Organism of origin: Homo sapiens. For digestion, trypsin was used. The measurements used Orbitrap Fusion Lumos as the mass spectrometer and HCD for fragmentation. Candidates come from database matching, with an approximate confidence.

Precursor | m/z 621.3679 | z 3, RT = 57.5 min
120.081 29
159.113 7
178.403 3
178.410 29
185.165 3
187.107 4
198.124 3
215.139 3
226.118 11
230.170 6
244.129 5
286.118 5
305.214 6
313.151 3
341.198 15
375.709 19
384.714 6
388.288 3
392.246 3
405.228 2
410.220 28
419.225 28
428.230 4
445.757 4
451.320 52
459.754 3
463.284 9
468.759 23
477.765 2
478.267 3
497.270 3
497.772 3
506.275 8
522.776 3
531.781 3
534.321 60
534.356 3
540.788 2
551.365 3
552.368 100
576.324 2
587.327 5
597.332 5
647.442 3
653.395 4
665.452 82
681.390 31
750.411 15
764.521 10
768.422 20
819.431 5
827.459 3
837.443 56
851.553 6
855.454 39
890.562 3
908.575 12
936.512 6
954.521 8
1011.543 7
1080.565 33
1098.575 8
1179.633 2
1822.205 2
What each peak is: 451.320 = y_1 +K[TMTpro]; 552.368 = y_2 +T; 665.452 = y_3 +I; 764.521 = y_4 +V; 851.553 = y_5 +S; 908.575 = y_6 +G; 392.246 = b_1 +[TMTpro]-S; 463.284 = b_2 +A; 534.321 = b_3 +A; 681.390 = b_4 +F; 768.422 = b_5 +S; 855.454 = b_6 +S; 954.521 = b_7 +V; 1011.543 = b_8 +G; 1098.575 = b_9 +S; 534.356 = y_2-18; 647.442 = y_3-18; 890.562 = y_6-18; 750.411 = b_5-18; 837.443 = b_6-18; 936.512 = b_7-18; 1080.565 = b_9-18; 1179.633 = b_10-18; 653.395 = a_4; 827.459 = a_6; 159.113 = int. SV-28; 187.107 = int. SV; 215.139 = int. IT; 226.118 = int. SVG-18; 244.129 = int. SVG; 120.081 = imm F; 305.214 = cleaved tag
Sequence: [TMTpro]-SAAFSSVGSVITK[TMTpro] [high, 99%]
PTMs: a TMTpro tag on the N-terminus and a TMTpro tag on K13; Chemical formula: C71[13C]14H142N16[15N]4O25; Monoisotopic mass: 1861.0806 Da; Bond coverage: 12 of 12; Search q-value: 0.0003; Protein: Tumor protein D52 (TPD52, P55327); Species: Homo sapiens; Cleavage: one end was not made by the enzyme; Order not shown by the fragments: none